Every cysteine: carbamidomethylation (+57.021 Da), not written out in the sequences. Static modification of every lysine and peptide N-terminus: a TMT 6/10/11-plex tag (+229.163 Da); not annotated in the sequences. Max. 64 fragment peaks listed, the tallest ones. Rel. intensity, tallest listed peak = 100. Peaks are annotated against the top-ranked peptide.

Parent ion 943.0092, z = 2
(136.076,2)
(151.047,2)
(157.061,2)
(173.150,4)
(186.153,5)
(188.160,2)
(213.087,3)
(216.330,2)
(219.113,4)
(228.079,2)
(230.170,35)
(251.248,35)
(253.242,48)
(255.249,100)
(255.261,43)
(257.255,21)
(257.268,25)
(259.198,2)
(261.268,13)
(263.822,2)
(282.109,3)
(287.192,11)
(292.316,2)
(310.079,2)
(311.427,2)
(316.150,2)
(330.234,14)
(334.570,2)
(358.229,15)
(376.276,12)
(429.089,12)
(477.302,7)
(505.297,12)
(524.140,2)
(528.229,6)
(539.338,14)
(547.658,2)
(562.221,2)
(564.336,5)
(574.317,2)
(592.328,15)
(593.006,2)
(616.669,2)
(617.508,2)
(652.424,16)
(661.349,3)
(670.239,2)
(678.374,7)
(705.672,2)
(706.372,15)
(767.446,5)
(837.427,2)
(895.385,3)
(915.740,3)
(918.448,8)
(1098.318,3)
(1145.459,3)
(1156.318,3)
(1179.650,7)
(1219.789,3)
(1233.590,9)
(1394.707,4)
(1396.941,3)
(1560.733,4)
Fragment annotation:
y1 +K: 376.276
y2 +Y: 539.338
y3 +L: 652.424
y4 +D: 767.446
y8: 1179.650
b1 +G: 287.192
b2 +A: 358.229
b3 +F: 505.297
b4 +S: 592.328
b5 +N: 706.372
b7 +PD: 918.448
b10 +SLD: 1233.590
b4-H2O: 574.317
a1: 259.198
a2: 330.234
a3: 477.302
a4: 564.336
a5: 678.374
internal DSL: 316.150
internal PDSLD: 528.229
imm Y: 136.076
intact tag: 230.170
Putative IDs:
#1 GAFSNPDSLDLYK [confident, 99%]
Molecular formula: C80[13C]8H135N17[15N]2O26; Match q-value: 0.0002; Observed mass: 1884.004 Da; Order not shown by the fragments: P6-D7, S8-L9

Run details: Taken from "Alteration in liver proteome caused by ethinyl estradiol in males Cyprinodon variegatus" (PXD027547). Sample: Cyprinodon variegatus. Sample conditions: run type: fraction series; material: liver; sex: male; TMT mix: 5 ethinyl estradiol 100 ng/L pools and 5 solvent control (DMSO) pools; time: 7 days exposure. Proteins were cut into peptides with trypsin. Spectra from LTQ Orbitrap Elite.